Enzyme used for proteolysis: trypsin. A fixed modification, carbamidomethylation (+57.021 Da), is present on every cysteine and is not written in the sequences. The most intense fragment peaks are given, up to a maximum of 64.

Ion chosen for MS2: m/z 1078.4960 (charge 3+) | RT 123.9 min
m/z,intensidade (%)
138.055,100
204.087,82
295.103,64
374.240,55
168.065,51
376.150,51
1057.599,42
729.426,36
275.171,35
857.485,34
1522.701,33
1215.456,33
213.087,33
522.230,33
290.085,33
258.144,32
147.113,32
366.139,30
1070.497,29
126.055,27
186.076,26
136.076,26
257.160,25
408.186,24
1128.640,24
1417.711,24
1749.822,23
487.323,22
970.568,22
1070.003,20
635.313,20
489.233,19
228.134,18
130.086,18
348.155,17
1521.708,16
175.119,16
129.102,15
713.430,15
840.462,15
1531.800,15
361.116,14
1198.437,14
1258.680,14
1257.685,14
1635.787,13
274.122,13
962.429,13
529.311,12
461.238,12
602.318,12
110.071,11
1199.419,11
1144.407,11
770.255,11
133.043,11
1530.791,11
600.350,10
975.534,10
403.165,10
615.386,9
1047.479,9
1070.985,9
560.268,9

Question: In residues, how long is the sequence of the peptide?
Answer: It contains 27 residues.

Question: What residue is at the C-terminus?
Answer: Lysine (K).

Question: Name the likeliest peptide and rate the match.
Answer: YM[+15.9949]NCGQTCIAPDYILCEASLQNQIVQK
Probability: 99%
Alternatives: none

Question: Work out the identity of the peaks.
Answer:
147.11 → y1
275.17 → y2
374.24 → y3
487.32 → y4
615.39 → y5
729.43 → y6
857.49 → y7
970.57 → y8
1057.60 → y9
1128.64 → y10
1257.69 → y11
1417.71 → y12
1530.79 → y13
770.26 → b6
1215.46 → b10
129.10 → y1-18
130.09 → y1-17
257.16 → y2-18
258.14 → y2-17
840.46 → y7-17
1198.44 → b10-17
361.12 → internal CEA
376.15 → internal PDY
403.17 → internal LCE
489.23 → internal PDYI
602.32 → internal PDYIL
133.04 → imm C(cam)
136.08 → imm Y
1258.68 → y11 iso1
1531.80 → y13 iso1

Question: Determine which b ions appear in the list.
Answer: b6 and b10.

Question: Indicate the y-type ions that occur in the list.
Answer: y1, y2, y3, y4, y5, y6, y7, y8, y9, y10, y11, y12 and y13.

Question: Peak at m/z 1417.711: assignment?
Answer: The peak at m/z 1417.711 is y12: the last 12 residues (CEASLQNQIVQK), charge 1+.

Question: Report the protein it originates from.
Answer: Aldehyde dehydrogenase family 3 member A2 (Aldh3a2, P47740), residues 234 to 260 (other genes whose proteins hold it: 1).